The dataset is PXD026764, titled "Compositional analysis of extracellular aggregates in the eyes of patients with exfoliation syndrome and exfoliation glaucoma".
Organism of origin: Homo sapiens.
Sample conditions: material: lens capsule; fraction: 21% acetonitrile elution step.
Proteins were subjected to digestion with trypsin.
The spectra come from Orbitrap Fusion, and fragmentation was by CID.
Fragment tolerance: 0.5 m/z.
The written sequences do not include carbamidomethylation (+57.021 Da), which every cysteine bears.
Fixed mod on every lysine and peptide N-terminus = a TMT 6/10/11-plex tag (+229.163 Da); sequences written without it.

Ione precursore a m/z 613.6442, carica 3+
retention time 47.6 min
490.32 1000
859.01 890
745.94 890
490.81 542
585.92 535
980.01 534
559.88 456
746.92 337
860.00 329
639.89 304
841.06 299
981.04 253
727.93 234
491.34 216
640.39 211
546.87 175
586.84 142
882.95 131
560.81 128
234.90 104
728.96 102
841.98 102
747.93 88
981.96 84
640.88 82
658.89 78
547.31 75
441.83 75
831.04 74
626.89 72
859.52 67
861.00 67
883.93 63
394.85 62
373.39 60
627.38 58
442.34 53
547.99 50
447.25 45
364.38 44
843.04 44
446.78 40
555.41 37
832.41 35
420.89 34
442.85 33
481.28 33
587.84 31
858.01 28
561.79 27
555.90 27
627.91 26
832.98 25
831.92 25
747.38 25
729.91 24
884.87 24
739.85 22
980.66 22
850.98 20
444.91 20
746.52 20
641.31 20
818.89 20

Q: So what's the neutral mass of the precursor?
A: 1837.911 Da, the result of (m/z minus 1.00728) times 3.

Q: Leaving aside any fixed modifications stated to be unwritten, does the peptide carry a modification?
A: None to report.

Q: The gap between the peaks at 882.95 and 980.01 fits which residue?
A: The distance between the peaks is 97.06, which fits the residue mass of proline (P), 97.05.

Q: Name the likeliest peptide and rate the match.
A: SQDVSIPHCPAGWR
How sure: 0.99

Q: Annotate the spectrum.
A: y8^2 (490.32) | b6 (859.01) | y6 or b5 (745.94) | y5 (585.92) | y8 (980.01) | b3 (559.88) | y11^2 (639.89) | b6-18 (841.06) | y6-18 or b5-18 (727.93) | y9^2 or b8^2 (546.87) | y5 iso1 (586.84) | y7 (882.95) | b3 iso1 (560.81) | b6-18 iso1 (841.98) | b4 (658.89) | y7^2 (441.83) | b9^2 (626.89) | y7 iso1 (883.93) | b2 (444.91)

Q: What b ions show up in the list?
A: b2, b3, b4, b6 and b9.

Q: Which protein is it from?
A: Collagen alpha-2(IV) chain (COL4A2, P08572), residues 1604 to 1617.

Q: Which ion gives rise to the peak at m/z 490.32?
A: The signal at m/z 490.32 corresponds to y8^2, namely the last 8 residues (PHCPAGWR), charge 2+.